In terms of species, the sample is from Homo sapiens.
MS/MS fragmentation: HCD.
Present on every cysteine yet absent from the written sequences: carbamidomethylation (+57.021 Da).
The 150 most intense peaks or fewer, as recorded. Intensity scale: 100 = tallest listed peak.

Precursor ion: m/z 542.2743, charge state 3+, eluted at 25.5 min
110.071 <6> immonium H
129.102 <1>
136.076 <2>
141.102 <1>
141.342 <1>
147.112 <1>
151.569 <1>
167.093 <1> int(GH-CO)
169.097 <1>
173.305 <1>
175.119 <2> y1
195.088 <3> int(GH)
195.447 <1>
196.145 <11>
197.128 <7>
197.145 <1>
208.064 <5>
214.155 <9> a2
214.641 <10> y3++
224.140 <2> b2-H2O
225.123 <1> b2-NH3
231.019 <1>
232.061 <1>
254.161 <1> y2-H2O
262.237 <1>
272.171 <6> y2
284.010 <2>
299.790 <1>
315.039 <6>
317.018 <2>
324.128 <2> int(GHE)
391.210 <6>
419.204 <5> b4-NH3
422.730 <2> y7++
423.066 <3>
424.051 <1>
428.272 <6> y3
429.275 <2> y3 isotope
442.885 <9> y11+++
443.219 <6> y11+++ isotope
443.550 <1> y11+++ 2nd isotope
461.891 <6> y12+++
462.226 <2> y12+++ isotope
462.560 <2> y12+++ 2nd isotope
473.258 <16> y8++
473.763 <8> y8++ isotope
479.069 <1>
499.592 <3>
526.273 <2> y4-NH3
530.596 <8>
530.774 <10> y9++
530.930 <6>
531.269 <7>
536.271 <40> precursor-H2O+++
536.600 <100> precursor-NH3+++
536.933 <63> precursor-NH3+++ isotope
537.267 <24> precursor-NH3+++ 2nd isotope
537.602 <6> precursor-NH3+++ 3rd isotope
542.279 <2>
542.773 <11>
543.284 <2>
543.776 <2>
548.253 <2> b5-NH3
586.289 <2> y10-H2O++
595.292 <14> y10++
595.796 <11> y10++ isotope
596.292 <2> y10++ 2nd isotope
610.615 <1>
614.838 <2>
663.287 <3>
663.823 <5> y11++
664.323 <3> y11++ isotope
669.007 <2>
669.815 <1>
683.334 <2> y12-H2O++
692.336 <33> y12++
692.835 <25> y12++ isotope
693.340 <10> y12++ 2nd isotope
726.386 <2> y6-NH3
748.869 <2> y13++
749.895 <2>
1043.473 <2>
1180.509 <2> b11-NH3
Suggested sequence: QLGHEDTTSLDRPR
Reliability: almost certain, 99%
Chemical formula: C66H109N23O25; Calculated monoisotopic mass: 1623.7965 Da; Matched intensity: 81%; From protein: RCC1 domain-containing protein 1 (RCCD1, A6NED2); Species: Homo sapiens; Observed mass: 1623.801 Da; Order not shown by the fragments: T8-D11